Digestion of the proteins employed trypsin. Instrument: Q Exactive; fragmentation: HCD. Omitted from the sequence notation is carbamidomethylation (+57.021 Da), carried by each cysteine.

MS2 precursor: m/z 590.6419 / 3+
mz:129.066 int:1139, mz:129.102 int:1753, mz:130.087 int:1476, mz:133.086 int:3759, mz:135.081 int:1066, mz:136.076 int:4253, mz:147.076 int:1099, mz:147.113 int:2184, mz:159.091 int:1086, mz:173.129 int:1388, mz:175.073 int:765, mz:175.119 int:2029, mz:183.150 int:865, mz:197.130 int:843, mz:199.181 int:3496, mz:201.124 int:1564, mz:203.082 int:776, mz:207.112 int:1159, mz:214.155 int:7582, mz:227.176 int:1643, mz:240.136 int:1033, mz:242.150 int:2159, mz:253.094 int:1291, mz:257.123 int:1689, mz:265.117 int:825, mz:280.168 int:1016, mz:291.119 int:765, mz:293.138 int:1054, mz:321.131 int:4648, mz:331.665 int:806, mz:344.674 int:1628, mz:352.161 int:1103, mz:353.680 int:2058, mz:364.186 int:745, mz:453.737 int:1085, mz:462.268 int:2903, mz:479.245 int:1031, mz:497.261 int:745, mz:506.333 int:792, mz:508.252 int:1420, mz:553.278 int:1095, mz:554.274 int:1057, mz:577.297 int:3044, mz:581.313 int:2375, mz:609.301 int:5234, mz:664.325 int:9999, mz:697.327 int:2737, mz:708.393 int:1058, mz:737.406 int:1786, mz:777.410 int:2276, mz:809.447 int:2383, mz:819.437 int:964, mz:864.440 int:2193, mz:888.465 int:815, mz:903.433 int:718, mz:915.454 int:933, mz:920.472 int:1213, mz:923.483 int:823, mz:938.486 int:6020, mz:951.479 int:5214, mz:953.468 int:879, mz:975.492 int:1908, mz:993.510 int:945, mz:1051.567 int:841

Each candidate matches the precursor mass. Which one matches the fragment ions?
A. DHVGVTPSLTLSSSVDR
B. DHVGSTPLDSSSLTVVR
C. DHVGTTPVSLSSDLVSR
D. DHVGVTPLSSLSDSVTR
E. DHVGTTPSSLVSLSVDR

The answer is D.

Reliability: confident
Fragment assignments:
- 175.119: y1
- 253.094: b2
- 344.674: b7-H2O^2
- 352.161: b3
- 353.680: b7^2
- 453.737: b9^2
- 462.268: y4
- 497.261: b10^2
- 508.252: b5
- 577.297: y5
- 581.313: y11^2
- 609.301: b6
- 664.325: y6
- 777.410: y7
- 819.437: b8
- 864.440: y8
- 888.465: b9-H2O
- 951.479: y9
- 975.492: b10-H2O
- 993.510: b10